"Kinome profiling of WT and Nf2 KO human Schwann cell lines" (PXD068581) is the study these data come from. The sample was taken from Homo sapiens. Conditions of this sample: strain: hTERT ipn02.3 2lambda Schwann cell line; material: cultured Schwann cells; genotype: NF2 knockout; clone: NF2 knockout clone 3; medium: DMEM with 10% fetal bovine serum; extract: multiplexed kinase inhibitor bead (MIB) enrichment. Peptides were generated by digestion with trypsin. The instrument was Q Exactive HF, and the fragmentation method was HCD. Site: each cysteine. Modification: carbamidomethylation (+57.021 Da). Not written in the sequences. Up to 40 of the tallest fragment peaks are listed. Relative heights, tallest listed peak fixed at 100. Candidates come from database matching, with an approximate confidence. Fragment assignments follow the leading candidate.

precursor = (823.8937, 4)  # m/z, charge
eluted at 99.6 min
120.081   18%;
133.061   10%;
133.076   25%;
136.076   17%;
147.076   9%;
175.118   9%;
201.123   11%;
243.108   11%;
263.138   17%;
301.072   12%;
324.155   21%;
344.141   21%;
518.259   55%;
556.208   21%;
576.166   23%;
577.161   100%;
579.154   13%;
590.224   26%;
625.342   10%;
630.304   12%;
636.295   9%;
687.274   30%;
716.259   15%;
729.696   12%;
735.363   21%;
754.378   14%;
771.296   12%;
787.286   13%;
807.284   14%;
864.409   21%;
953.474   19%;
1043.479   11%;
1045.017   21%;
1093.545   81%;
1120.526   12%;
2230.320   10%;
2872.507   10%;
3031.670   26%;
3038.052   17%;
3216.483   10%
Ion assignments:
  175.12 y1
  625.34 y5
  754.38 y6
  953.47 y8
  1045.02 y19 2+
  1093.55 y20 2+
  243.11 b2
  590.22 b5
  687.27 b6
  1043.48 b10-CH4SO
  324.16 EPP internal
  518.26 PPPPE internal
Call: NQM[+15.9949]AEPPPPEPPAGPSEVEQQLQAEAEHLR (confidence 90%)
Formula: C140H218N40O50S | Error: -0.3 ppm | Order not shown by the fragments: N1-Q2, M3-E5, P7-E10, P12-L22, Q23-A24, A26-L29